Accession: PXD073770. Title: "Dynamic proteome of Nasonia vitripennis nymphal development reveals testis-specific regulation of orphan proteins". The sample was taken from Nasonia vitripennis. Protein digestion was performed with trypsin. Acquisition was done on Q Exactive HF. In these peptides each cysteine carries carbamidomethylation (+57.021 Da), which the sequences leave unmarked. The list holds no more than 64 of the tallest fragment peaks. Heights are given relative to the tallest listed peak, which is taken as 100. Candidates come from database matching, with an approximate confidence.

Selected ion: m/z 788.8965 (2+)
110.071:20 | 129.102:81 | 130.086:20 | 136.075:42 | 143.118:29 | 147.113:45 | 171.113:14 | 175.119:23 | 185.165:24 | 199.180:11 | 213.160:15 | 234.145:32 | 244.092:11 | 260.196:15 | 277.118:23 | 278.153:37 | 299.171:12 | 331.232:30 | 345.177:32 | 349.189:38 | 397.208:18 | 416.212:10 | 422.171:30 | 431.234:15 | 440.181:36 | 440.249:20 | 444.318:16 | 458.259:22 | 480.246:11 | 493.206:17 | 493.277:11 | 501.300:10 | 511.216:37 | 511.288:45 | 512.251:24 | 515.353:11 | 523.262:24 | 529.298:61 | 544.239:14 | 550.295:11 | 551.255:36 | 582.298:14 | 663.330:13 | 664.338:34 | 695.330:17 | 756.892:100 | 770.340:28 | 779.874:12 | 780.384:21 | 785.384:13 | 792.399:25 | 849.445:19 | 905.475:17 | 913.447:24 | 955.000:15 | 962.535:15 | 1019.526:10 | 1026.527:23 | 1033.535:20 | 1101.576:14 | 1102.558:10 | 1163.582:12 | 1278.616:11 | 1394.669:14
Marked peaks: prec-CH4SO^2 (756.892); y1-H2O (129.102); y1 (147.113); immonium Y (136.075); b5 (551.255); b6 (664.338); y2 (234.145); a2 (143.118); b7 (792.399); a5 (523.262); y7 (913.447); y8 (1026.527); prec-NH3^2 (780.384); immonium H (110.071); y1-NH3 (130.086); b9 (1033.535); y7-CH4SO (849.445); y3 (397.208); b8 (905.475); y11-NH3^2 (695.330); y8-CH4SO (962.535); b2 (171.113); y9^2 (582.298); y4 (544.239); y6 (785.384); prec-H2O^2 (779.874); b3 (299.171); y9 (1163.582); y9-CH4SO^2 (550.295); y4-CH4SO (480.246); y10 (1278.616)
Peptide matches:
1. AVQDHIQLQM(ox)YSK (confident)
Modified residues: oxidation on M10
Molecular formula: C68H109N19O22S
Bonds covered: 11 of 12
Protein: Elongation factor Tu (100121273, A0A7M7H1V9)
Residues the ladder does not order: A1-V2